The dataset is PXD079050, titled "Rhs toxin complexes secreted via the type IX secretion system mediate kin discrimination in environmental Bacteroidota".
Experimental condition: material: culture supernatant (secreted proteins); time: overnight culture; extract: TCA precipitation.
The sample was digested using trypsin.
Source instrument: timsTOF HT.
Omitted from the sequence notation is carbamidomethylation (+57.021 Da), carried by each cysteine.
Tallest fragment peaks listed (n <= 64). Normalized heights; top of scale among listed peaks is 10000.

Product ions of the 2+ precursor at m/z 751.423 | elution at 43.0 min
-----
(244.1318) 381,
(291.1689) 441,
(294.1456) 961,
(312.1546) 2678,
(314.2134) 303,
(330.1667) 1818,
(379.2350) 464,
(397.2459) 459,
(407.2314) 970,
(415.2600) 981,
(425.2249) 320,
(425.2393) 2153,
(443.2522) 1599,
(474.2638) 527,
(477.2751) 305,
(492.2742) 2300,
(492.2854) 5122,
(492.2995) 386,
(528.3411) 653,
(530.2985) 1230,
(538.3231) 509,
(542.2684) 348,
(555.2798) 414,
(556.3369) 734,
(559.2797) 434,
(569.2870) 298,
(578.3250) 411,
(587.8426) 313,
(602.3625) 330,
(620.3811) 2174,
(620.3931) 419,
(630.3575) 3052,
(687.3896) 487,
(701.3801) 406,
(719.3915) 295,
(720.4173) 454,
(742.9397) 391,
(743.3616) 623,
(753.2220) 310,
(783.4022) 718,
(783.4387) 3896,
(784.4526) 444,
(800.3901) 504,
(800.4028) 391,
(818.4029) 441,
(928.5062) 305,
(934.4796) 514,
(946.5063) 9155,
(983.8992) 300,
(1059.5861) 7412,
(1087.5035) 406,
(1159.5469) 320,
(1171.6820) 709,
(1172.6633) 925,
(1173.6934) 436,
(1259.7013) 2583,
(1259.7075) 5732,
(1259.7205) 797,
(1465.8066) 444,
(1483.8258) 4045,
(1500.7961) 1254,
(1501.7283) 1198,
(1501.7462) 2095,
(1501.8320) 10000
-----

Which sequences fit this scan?
EISIIYYKPTFK (0.99)

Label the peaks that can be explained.
1501.8320 precursor, 946.5063 y7, 1059.5861 y8, 492.2854 y4, 783.4387 y6, 630.3575 y10++, 312.1546 b3-H2O, 1259.7013 y10, 620.3811 y5, 425.2393 b4-H2O, 330.1667 b3, 443.2522 b4, 530.2985 y8++, 1172.6633 y9, 556.3369 b5, 528.3411 a5, 474.2638 y4-H2O, 538.3231 b5-H2O, 578.3250 y9-NH3++, 701.3801 b6-H2O, 602.3625 y5-H2O, 477.2751 internal-SIIY, 928.5062 y7-H2O, 719.3915 b6